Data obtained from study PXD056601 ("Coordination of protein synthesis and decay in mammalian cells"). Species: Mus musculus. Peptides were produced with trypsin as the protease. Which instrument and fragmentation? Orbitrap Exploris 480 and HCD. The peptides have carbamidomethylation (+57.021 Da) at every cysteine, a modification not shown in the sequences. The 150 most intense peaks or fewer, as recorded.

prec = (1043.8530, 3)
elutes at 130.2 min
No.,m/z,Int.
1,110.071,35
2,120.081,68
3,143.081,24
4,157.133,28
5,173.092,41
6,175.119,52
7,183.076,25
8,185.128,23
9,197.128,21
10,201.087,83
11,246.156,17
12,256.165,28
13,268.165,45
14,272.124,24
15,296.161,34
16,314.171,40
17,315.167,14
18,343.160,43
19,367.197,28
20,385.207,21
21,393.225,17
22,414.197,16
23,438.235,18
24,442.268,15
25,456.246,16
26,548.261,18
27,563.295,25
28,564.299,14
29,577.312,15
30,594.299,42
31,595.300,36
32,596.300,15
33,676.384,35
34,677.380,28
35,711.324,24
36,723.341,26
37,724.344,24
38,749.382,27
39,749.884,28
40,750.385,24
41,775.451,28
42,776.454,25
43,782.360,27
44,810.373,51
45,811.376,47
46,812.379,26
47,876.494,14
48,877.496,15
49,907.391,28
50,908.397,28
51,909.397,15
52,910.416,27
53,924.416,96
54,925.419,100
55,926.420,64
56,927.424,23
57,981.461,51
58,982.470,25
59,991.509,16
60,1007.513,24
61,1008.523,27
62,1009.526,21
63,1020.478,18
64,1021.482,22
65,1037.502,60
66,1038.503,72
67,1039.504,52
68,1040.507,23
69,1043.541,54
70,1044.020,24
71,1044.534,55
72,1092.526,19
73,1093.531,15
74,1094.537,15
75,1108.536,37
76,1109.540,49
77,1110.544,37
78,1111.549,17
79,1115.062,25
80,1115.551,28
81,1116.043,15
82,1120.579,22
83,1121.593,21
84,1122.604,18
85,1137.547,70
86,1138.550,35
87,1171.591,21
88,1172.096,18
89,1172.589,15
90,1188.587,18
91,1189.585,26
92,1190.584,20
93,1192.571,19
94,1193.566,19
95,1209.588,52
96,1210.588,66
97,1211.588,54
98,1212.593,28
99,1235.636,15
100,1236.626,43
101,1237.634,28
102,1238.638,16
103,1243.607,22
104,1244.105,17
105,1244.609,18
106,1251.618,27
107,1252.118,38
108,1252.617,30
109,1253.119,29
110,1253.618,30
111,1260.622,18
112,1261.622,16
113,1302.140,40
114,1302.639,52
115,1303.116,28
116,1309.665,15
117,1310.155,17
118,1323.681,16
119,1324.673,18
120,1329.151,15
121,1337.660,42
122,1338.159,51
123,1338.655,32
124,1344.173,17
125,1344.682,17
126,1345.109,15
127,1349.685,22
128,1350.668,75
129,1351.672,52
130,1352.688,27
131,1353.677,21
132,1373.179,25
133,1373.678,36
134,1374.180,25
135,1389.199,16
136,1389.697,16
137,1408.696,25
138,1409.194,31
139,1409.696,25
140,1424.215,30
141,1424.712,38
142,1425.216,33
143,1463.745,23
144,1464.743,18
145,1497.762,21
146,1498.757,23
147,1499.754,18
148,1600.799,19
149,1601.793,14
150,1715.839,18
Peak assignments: 175.119 [y1 +R]; 548.261 [y4 +MNQ]; 711.324 [y5 +Y]; 782.360 [y6 +A]; 910.416 [y7 +Q]; 981.461 [y8 +A]; 1137.547 [y10 +GV]; 1236.626 [y11 +V]; 1350.668 [y12 +N]; 1463.745 [y13 +L]; 1600.799 [y14 +H]; 1715.839 [y15 +D]; 1115.062 [y20++]; 1171.591 [y21++ +L]; 1251.618 [y22++ +C]; 1302.140 [y23++ +T]; 1337.660 [y24++ +A]; 1373.179 [y25++ +A]; 1408.696 [y26++ +A]; 201.087 [b2 +EA]; 314.171 [b3 +I]; 385.207 [b4 +A]; 456.246 [b5 +A]; 991.509 [y18-NH3++]; 1329.151 [y24-NH3++]; 183.076 [b2-H2O]; 296.161 [b3-H2O]; 367.197 [b4-H2O]; 438.235 [b5-H2O]; 173.092 [a2]; 315.167 [int AAAT]; 110.071 [H immonium]; 982.470 [y8 M+1]; 1138.550 [y10 M+1]; 1172.096 [y21++ M+1]; 1172.589 [y21++ M+2]; 1237.634 [y11 M+1]; 1238.638 [y11 M+2]; 1252.118 [y22++ M+1]; 1252.617 [y22++ M+2]; 1253.119 [y22++ M+3]; 1302.639 [y23++ M+1]; 1338.159 [y24++ M+1]; 1338.655 [y24++ M+2]; 1351.672 [y12 M+1]; 1373.678 [y25++ M+1]; 1374.180 [y25++ M+2]; 1409.194 [y26++ M+1]; 1409.696 [y26++ M+2]; 1601.793 [y14 M+1]
Sequence: EAIAAATCLTEALVDHLNVGVAQAYMNQR
Est. probability: 0.99
Close rivals: none
Molecular formula: C133H217N39O44S2
Calculated monoisotopic mass: 3128.5383 Da
Precursor error: -0.4 ppm
Share of listed intensity explained: 36%
Backbone bonds with an ion: 20 of 28
From protein: Biogenesis of lysosome-related organelles complex 1 subunit 1 (Bloc1s1, O55102)
Residues: 26-54
Measured neutral mass: 3128.537 Da
Likely also present: AALPSHVVTMLDNFPTNLHPMSQLSAAITALNSESNFAR, 4+, precursor 1042.27. Ions: 143.081 [b2]; 246.156 [y2]; 256.165 [b3]; 393.225 [y3]; 577.312 [b6]; 594.299 [y5]; 723.341 [y6]; 775.451 [b8]; 810.373 [y7]; 876.494 [b9]; 924.416 [y8]; 1037.502 [y9]; 1108.536 [y10]; 1209.588 [y11]; 1349.685 [b13]; 1464.743 [y14]